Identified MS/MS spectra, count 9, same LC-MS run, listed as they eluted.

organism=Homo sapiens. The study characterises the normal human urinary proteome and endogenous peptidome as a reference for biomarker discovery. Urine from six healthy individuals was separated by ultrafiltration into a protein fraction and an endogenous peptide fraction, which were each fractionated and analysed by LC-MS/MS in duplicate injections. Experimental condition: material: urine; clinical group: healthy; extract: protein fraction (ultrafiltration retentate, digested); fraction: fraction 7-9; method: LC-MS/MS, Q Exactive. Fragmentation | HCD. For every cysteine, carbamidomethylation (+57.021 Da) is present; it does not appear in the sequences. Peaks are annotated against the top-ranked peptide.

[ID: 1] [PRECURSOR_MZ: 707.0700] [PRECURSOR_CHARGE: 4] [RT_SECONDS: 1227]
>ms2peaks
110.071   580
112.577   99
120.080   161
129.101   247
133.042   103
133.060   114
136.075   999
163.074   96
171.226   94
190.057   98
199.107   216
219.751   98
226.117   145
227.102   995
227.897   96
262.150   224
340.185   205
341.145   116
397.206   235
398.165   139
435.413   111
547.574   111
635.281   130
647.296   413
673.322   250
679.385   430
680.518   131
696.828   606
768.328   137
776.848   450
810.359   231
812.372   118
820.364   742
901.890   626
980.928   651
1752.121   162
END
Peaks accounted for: 136.075 (immonium Y); 227.102 (b2); 820.364 (y15^2+); 980.928 (y18^2+); 901.890 (y16^2+); 696.828 (y13^2+); 110.071 (immonium H); 776.848 (y14^2+); 647.296 (y12^2+); 673.322 (y6); 397.206 (b4); 810.359 (y22^3+); 262.150 (y2); 199.107 (a2); 340.185 (b3); 226.117 (int PQ); 398.165 (int GPQD); 768.328 (y14-17^2+); 635.281 (y17^3+); 341.145 (int PQD); 133.042 (immonium C(cam))
Suggested sequence: PEIGPQDQGTYSCVATHSSHGPQESR
Certainty: secure, 99%

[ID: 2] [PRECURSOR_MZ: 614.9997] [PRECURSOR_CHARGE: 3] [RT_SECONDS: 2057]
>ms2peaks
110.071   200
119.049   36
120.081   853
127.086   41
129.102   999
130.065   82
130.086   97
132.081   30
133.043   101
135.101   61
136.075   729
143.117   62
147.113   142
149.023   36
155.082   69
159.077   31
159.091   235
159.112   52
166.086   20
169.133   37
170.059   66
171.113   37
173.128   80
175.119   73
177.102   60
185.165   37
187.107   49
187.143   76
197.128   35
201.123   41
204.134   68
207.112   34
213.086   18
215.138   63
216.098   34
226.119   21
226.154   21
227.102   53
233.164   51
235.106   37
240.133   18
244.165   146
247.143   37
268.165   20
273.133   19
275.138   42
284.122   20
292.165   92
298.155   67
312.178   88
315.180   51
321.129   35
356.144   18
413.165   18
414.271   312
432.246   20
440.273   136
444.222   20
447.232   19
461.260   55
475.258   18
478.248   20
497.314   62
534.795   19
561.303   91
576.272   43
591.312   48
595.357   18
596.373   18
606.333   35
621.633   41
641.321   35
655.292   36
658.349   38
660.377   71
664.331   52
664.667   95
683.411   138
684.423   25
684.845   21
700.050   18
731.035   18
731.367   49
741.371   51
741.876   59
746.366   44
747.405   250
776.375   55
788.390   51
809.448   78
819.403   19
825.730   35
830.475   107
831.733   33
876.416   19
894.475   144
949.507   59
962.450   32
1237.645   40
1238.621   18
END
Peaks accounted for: 129.102 (y1-18); 120.081 (immonium F); 136.075 (immonium Y); 414.271 (y4); 747.405 (y7); 159.091 (immonium W); 894.475 (y8); 147.113 (y1); 683.411 (y7-64); 830.475 (y8-64); 130.086 (y1-17); 292.165 (b2); 561.303 (y5); 187.143 (int TL-28); 660.377 (y6); 155.082 (int PG); 215.138 (int TL); 143.117 (int GL-28); 949.507 (b7); 159.112 (y3^2+); 315.180 (int KW); 187.107 (int SV); 275.138 (b2-17); 127.086 (int PG-28); 1237.645 (y11); 171.113 (int GL); 235.106 (int FS); 606.333 (b4); 197.128 (int TL-18); 207.112 (int FS-28); 268.165 (int PGL); 478.248 (b3); 444.222 (int WKE); 819.403 (b6-17); 596.373 (y6-64); 475.258 (b7^2+)
Suggested sequence: YKWKETLFSVM[Oxidation]PGLK
Certainty: secure, 98%

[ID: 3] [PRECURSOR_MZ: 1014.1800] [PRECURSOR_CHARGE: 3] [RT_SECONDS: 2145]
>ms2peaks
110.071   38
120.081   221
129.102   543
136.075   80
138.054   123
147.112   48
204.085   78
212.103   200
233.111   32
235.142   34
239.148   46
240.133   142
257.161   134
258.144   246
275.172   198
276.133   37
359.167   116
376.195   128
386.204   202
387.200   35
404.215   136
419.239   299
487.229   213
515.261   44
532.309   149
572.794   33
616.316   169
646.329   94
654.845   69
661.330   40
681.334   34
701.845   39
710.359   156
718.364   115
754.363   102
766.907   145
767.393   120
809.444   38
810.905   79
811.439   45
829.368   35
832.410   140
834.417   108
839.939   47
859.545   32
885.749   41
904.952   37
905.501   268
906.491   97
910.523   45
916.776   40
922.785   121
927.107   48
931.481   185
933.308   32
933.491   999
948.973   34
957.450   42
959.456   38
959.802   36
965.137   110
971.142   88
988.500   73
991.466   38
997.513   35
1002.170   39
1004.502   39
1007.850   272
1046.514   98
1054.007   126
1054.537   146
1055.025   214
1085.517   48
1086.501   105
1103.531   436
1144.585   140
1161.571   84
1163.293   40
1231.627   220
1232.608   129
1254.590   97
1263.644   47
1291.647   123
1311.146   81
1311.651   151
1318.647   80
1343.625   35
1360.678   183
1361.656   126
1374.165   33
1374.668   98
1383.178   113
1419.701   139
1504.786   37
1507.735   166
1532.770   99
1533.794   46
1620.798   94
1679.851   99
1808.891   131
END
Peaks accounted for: 933.491 (b9); 129.102 (y1-18); 1103.531 (y10); 419.239 (b3); 1007.850 (parent-18^3+); 258.144 (y2-17); 120.081 (immonium F); 1231.627 (y11); 1055.025 (b19^2+); 487.229 (int PNFQ); 386.204 (y3-18); 212.103 (int PN); 275.172 (y2); 931.481 (y8); 1360.678 (y12); 616.316 (y11^2+); 1507.735 (y13); 710.359 (b13^2+); 1311.651 (y24^2+ M+1); 532.309 (y4); 766.907 (b14^2+); 832.410 (y7); 1144.585 (b11); 1419.701 (b13); 404.215 (y3); 257.161 (y2-18); 1808.891 (b16); 1054.007 (y18^2+); 1291.647 (b12); 359.167 (int PNF); 718.364 (y6); 1383.178 (b25^2+); 834.417 (b8); 1086.501 (y10-17); 754.363 (y13^2+); 1532.770 (b14); 1679.851 (b15); 1374.668 (b25-17^2+); 1046.514 (y9); 1254.590 (b23^2+); 1620.798 (y14); 646.329 (b12^2+); 1161.571 (b21^2+); 1311.146 (y24^2+); 136.075 (immonium Y); 1318.647 (b24^2+); 810.905 (y14^2+); 988.500 (b18-18^2+); 1085.517 (y10-18); 147.112 (y1); 515.261 (int PGGGFV); 701.845 (b13-17^2+); 276.133 (int FQ); 904.952 (b16^2+); 997.513 (b18^2+); 1343.625 (y12-17); 235.142 (a2); 572.794 (b11^2+); 1374.165 (b25-18^2+)
Suggested sequence: YVRPGGGFVPNFQLFEKGDVNGEKEQK via the M+1 peak
Certainty: probable, 90%

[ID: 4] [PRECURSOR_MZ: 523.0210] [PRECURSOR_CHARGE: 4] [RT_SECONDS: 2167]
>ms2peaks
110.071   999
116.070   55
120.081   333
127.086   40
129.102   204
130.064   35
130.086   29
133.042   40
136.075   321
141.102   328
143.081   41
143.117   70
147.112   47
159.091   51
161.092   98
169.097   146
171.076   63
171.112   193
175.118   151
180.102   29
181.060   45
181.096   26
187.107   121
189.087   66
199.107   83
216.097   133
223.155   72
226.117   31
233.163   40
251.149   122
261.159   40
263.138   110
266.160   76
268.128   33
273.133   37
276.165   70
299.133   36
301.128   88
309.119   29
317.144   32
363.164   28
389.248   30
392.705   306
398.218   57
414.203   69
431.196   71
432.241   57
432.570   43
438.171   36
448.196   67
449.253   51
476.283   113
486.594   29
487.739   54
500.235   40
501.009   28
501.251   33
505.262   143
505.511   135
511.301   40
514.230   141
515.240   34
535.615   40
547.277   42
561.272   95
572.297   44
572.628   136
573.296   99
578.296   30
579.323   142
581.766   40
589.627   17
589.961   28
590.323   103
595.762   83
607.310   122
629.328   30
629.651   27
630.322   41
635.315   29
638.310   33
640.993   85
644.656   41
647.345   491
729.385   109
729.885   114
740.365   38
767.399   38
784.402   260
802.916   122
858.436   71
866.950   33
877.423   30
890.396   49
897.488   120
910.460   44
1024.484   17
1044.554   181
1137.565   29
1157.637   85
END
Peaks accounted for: 110.071 (immonium H); 647.345 (y6); 120.081 (immonium F); 141.102 (a2); 136.075 (immonium Y); 392.705 (y7^2+); 784.402 (y7); 171.112 (int PT-28); 1044.554 (y9); 175.118 (y1); 169.097 (b2); 505.262 (y17^4+); 579.323 (y10^2+); 505.511 (y17^4+ M+1); 216.097 (int SQ); 802.916 (y13^2+); 251.149 (int HL); 607.310 (y15^3+); 897.488 (y8); 729.885 (y12^2+ M+1); 476.283 (y4); 729.385 (y12^2+); 590.323 (y5); 573.296 (y5-17); 161.092 (int TS-28); 301.128 (int YH); 1157.637 (y10); 640.993 (y16^3+); 199.107 (int PT); 223.155 (int HL-28); 858.436 (y14-17^2+); 276.165 (y2); 448.196 (int FYH); 189.087 (int TS); 171.076 (int TS-18); 432.241 (y11^3+); 398.218 (int HLF); 910.460 (y15^2+); 630.322 (y6-17); 233.163 (int LF-28); 511.301 (int HLFL); 535.615 (y13^3+); 261.159 (int LF); 273.133 (int YH-28); 299.133 (int TSQ-18); 866.950 (y14^2+); 317.144 (int TSQ); 629.328 (y6-18); 578.296 (y14^3+); 389.248 (y3); 486.594 (y12^3+); 363.164 (int SQF); 181.096 (int PT-18)
Suggested sequence: APTSQFYHLFLHGNSLTR
Certainty: secure, 99%

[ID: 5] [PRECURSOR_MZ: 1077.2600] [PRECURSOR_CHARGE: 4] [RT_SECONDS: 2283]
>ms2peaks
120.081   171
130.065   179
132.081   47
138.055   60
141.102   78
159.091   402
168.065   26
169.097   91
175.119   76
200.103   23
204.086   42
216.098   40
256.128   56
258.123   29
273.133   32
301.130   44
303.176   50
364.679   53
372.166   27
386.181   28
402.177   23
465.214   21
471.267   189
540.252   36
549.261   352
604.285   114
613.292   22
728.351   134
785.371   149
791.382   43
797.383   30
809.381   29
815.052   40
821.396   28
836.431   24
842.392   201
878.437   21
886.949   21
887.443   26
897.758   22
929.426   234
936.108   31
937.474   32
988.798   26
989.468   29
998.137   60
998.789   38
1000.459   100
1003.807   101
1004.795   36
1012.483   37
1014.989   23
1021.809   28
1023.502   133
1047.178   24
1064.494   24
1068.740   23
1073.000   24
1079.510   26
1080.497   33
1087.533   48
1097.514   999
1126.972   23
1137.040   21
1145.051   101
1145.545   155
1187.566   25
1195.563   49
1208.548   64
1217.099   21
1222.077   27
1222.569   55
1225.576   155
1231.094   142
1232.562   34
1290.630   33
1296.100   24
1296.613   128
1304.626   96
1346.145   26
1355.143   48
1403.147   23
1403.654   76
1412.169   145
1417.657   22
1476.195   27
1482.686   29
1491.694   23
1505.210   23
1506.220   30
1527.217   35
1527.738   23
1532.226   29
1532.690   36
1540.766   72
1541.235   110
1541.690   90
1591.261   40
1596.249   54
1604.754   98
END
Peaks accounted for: 1097.514 (y11); 159.091 (immonium W); 549.261 (y11^2+); 929.426 (y9); 842.392 (y8); 471.267 (y4); 120.081 (immonium F); 1225.576 (y12); 1145.545 (b19^2+ M+1); 785.371 (y7); 1412.169 (b24^2+); 1231.094 (b21^2+); 728.351 (y6); 1023.502 (b17^2+); 1296.613 (y13); 604.285 (y12-18^2+); 1145.051 (b19^2+); 1003.807 (b25^3+); 1000.459 (y10); 1604.754 (b27^2+); 1304.626 (b22^2+); 169.097 (int PA); 141.102 (int PA-28); 175.119 (y1); 1403.654 (b24-17^2+); 1208.548 (y12-17); 256.128 (int PAS); 1222.569 (b21-17^2+); 1596.249 (b27-17^2+); 364.679 (y6^2+); 303.176 (y2); 1195.563 (b20^2+); 1355.143 (b23^2+); 1087.533 (b18^2+); 301.130 (int NW); 216.098 (int TN); 540.252 (y11-18^2+); 1080.497 (y11-17); 273.133 (int NW-28); 937.474 (b15^2+); 797.383 (b20^3+); 1482.686 (y14); 1532.226 (b26-17^2+); 258.123 (int WA); 386.181 (int WAQ); 372.166 (int NWA); 1222.077 (b21-18^2+); 1079.510 (y11-18); 1346.145 (b23-18^2+); 1296.100 (b22-17^2+); 836.431 (b13^2+); 1014.989 (b17-17^2+); 200.103 (int AQ); 402.177 (int TNW); 1505.210 (b25^2+); 613.292 (y12^2+); 878.437 (b14-17^2+); 886.949 (b14^2+); 465.214 (y9^2+)
Suggested sequence: QCQLQRPLRGFTWTTGDQDTAFTNWAQPASGGPCPAQR via the M+1 peak
Certainty: probable, 90%

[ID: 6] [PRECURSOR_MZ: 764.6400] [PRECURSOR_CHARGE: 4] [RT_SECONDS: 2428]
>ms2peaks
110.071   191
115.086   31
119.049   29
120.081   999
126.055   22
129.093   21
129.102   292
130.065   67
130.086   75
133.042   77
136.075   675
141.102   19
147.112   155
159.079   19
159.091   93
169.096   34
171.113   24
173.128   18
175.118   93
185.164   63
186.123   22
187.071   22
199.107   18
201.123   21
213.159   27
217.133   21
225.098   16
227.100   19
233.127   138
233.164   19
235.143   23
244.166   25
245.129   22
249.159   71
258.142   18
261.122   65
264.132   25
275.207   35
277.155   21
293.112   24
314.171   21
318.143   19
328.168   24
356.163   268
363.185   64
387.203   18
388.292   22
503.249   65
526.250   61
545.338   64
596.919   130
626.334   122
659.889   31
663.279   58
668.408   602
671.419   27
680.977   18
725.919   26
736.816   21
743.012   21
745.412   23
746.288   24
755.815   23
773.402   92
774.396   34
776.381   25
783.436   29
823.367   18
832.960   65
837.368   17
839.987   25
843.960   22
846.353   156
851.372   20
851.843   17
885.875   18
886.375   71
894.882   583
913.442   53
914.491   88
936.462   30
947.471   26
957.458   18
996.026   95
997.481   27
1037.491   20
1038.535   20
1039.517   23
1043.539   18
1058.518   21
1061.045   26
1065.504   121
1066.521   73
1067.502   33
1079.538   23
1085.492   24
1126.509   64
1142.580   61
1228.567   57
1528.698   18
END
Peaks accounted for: 120.081 (immonium F); 136.075 (immonium Y); 668.408 (y11^2+); 626.334 (b6); 1065.504 (b9); 996.026 (y16^2+); 175.118 (y1); 773.402 (b7); 914.491 (y15^2+); 832.960 (y14^2+); 545.338 (y4); 185.164 (int IV-28); 1228.567 (b10); 659.889 (y11-17^2+); 936.462 (b8); 783.436 (y13^2+); 213.159 (int IV); 725.919 (y12^2+); 293.112 (int YE); 171.113 (int LG); 387.203 (b7^2+)
Suggested sequence: RALGNNFYEYYVDDPPRIVLDKLER
Certainty: probable, 90%

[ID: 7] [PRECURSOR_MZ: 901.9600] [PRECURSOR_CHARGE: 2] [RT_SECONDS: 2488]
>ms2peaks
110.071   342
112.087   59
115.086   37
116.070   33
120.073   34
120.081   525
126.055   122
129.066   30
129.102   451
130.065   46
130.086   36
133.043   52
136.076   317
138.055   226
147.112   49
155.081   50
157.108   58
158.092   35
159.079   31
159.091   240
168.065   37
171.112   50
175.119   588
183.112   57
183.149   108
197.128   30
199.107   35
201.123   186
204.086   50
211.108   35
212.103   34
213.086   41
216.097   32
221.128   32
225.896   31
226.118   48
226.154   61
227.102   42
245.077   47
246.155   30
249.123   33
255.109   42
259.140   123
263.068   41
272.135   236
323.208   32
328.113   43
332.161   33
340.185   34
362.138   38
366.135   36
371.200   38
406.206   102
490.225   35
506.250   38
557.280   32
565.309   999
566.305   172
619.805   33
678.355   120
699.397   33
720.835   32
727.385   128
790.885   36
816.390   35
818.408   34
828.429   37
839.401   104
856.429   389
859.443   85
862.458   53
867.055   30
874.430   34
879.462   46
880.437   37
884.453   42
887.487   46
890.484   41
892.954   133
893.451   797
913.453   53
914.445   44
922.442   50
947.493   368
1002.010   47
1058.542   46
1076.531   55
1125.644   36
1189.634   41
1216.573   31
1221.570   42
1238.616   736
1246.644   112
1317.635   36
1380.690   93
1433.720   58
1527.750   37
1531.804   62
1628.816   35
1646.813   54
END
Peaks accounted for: 565.309 (y5); 893.451 (parent-17^2+); 1238.616 (b11); 175.119 (y1); 120.081 (immonium F); 856.429 (b7); 947.493 (y9); 159.091 (immonium W); 272.135 (b2); 892.954 (parent-18^2+); 727.385 (b6); 259.140 (y2-17); 1246.644 (y12); 839.401 (b7-17); 406.206 (y3-17); 1380.690 (b13); 1531.804 (y14); 112.087 (immonium R-17); 157.108 (y1-18); 1076.531 (y10); 1646.813 (y15); 913.453 (b8); 155.081 (int GP); 171.112 (int GI); 1058.542 (y10-18); 255.109 (b2-17); 1221.570 (b11-17); 890.484 (y8); 1189.634 (y11); 371.200 (b3); 1527.750 (b14); 158.092 (y1-17); 1628.816 (b15); 249.123 (int FT); 699.397 (a6); 619.805 (b11^2+); 221.128 (int FT-28); 557.280 (b4)
Suggested sequence: RDVWGIEGPIDAAFTR
Certainty: secure, 99%

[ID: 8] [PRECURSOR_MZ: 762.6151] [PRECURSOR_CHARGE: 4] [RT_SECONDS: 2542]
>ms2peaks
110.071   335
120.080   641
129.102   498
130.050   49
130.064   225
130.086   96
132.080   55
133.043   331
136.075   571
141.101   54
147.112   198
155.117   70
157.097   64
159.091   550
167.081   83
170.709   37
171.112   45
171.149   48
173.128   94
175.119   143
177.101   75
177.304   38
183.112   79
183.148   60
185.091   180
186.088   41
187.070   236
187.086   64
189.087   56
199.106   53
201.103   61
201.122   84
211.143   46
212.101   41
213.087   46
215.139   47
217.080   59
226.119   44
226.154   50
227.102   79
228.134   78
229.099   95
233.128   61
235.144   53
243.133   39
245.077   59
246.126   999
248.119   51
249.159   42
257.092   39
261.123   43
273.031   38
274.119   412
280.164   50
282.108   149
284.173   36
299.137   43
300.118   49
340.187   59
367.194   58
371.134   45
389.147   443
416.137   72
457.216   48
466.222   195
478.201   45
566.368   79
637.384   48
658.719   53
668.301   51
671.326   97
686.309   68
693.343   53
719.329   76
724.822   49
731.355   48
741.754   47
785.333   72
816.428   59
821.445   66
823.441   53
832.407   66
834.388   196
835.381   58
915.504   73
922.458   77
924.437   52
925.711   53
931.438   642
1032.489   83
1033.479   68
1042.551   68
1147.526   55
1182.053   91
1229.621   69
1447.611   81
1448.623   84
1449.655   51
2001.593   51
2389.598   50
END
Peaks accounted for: 246.126 (a2); 931.438 (y7); 120.080 (immonium F); 136.075 (immonium Y); 159.091 (immonium W); 129.102 (y1-18); 389.147 (b3); 274.119 (b2); 110.071 (immonium H); 133.043 (a1); 187.070 (int GE); 147.112 (y1); 834.388 (y6); 466.222 (y7^2+); 185.091 (int PS); 282.108 (int DPS-18); 671.326 (y5); 130.086 (y1-17); 173.128 (int SL-28); 1448.623 (y13 M+1); 201.122 (int SL); 1032.489 (y8); 167.081 (int PS-18); 1447.611 (y13); 183.112 (int SL-18); 785.333 (int PYSNWH); 686.309 (b6); 157.097 (int VG); 233.128 (int PY-28); 183.148 (int LP-28); 217.080 (int DT); 245.077 (int ED); 189.087 (int DT-28); 1147.526 (y9); 199.106 (int TP); 668.301 (b6-18); 300.118 (int DPS); 457.216 (y7-18^2+); 213.087 (int DP); 211.143 (int LP); 371.134 (b3-18); 171.112 (int TP-28); 261.123 (int PY); 284.173 (y2)
Suggested sequence: CLDPSLPLKGFSWVGGGEDTPYSNWHK
Certainty: probable, 90%

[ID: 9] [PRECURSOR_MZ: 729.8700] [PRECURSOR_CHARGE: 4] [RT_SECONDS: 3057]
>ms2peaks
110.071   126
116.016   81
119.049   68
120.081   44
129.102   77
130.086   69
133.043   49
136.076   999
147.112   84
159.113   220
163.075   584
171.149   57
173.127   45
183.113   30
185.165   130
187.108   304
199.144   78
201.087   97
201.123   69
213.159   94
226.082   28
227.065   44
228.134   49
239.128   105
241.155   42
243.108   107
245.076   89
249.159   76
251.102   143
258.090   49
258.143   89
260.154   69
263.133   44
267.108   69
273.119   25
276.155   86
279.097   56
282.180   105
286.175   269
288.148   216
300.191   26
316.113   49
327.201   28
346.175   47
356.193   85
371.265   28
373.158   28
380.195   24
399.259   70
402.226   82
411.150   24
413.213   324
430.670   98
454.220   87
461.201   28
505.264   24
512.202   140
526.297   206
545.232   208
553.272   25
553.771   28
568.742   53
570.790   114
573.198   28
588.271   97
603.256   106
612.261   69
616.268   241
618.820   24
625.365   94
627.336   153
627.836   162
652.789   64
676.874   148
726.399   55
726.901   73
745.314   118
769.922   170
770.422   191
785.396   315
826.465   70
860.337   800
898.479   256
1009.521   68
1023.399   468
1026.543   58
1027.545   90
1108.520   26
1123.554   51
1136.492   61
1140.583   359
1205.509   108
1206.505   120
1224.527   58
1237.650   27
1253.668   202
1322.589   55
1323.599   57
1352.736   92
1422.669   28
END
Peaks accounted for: 136.076 (immonium Y); 1140.583 (y9); 413.213 (y3); 785.396 (y6); 286.175 (int SVV); 898.479 (y7); 545.232 (int RMPC); 526.297 (y4); 1253.668 (y10); 770.422 (y13^2+ M+1); 769.922 (y13^2+); 627.336 (b5); 676.874 (y11^2+); 110.071 (immonium H); 570.790 (y9^2+); 282.180 (int LSV-18); 625.365 (y5); 1352.736 (y11); 258.143 (y2-18); 276.155 (y2); 356.193 (int LNQ); 147.112 (y1); 129.102 (y1-18); 726.901 (y12^2+ M+1); 399.259 (int LSVV); 826.465 (y14^2+); 130.086 (y1-17); 1009.521 (y8-17); 1026.543 (y8); 726.399 (y12^2+); 1123.554 (y9-17); 316.113 (int AED); 133.043 (immonium C(cam)); 263.133 (b6^3+); 573.198 (int PCAED); 327.201 (int VLN); 300.191 (int LSV); 618.820 (y10-17^2+); 380.195 (int LHE); 505.264 (y8-17^2+)
Suggested sequence: [Carbamyl]-AKRMPCAEDYLSVVLNQLCVLHEK
Certainty: secure, 98%